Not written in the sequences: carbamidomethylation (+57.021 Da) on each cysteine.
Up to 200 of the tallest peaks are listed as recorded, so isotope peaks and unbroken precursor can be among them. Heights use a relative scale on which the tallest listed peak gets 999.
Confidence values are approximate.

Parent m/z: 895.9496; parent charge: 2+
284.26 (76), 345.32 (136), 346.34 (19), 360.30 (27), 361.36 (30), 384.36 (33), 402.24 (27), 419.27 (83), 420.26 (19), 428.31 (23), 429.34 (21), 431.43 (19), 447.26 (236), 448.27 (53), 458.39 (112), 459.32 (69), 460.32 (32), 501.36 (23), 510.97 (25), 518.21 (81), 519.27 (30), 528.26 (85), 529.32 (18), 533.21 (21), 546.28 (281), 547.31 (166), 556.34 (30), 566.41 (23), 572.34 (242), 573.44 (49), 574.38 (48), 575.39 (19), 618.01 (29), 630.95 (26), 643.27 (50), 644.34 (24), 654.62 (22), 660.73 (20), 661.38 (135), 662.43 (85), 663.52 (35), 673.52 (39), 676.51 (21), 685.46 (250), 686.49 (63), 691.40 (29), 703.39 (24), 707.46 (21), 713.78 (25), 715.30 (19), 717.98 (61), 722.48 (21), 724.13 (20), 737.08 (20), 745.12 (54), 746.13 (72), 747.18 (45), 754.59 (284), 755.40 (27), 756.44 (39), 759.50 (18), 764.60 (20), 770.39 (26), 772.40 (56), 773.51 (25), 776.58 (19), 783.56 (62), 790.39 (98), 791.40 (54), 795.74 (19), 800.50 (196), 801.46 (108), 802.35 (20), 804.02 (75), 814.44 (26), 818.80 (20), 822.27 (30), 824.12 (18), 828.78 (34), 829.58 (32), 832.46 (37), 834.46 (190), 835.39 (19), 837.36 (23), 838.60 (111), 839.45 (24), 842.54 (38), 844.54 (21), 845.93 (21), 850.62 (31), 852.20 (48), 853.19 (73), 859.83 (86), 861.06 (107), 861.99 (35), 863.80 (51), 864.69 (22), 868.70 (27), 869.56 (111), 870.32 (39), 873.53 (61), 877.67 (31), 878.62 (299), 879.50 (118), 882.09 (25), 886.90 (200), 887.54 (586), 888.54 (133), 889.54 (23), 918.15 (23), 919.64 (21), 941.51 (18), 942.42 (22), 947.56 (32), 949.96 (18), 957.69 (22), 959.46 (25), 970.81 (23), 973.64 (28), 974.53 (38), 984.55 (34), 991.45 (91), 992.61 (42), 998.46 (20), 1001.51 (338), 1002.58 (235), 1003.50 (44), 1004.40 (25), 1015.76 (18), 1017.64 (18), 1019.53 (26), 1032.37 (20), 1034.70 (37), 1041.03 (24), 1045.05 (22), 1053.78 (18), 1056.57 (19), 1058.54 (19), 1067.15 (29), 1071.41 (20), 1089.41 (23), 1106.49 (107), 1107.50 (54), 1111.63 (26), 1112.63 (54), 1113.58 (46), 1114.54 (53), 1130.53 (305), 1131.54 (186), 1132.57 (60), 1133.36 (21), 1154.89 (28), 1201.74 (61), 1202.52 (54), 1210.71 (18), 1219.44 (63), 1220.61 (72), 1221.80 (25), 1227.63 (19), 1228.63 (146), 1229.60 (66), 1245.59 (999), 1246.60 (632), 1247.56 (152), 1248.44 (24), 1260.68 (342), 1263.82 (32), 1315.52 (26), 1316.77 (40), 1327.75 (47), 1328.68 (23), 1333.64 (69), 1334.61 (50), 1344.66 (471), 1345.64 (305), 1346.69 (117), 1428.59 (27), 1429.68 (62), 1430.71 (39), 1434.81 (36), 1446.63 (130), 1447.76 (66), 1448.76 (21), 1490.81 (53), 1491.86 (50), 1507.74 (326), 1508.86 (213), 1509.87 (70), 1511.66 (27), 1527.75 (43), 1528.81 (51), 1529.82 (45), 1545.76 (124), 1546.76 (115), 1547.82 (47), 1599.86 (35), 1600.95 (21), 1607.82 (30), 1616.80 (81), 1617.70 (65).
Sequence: SPVYVDENSDLNLVAR - 0.99
Formula: C77H123N21O28 | Bond coverage: 12 of 15 | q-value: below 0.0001 | Observed mass: 1789.885 Da | Residues whose order the peaks leave open: S1-V3, N8-S9
Peak labels:
1245.59  y11
1246.60  y11 isotope
1344.66  y12
1001.51  y9
1507.74  y13
1130.53  y10
1345.64  y12 isotope
754.59  y13++
546.28  b5
685.46  y6
572.34  y5
447.26  b4
1002.58  y9 isotope
1508.86  y13 isotope
886.90  prec-H2O++
800.50  y7
1131.54  y10 isotope
1228.63  y11-NH3
345.32  y3
661.38  b6
1446.63  b13
1545.76  b14
1546.76  b14 isotope
458.39  y4
869.56  y8-H2O
801.46  y7 isotope
1106.49  b10
790.39  b7
991.45  b9
528.26  b5-H2O
419.27  a4
1616.80  b15
518.21  a5
1333.64  b12
1447.76  b13 isotope
1229.60  y11-NH3 isotope
1617.70  b15 isotope
686.49  y6 isotope
1429.68  b13-NH3
772.40  b7-H2O
1107.50  b10 isotope
791.40  b7 isotope
448.27  b4 isotope
1528.81  b14-NH3
643.27  b6-H2O
1334.61  b12 isotope
573.44  y5 isotope
1529.82  b14-NH3 isotope
1527.75  b14-H2O
992.61  b9 isotope
1430.71  b13-NH3 isotope
984.55  y9-NH3
773.51  b7-H2O isotope
644.34  b6-H2O isotope
1089.41  b10-NH3
1227.63  y11-H2O
529.32  b5-H2O isotope

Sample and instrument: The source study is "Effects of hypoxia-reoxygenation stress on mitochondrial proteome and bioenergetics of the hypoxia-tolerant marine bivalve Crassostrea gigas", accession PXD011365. This one is from Magallana gigas. Conditions of this sample: material: gill mitochondria; extract: phosphoprotein-enriched mitochondrial proteins. enzyme=trypsin. How were the ions fragmented? By CID. Fragment m/z values are accurate only to about 0.5.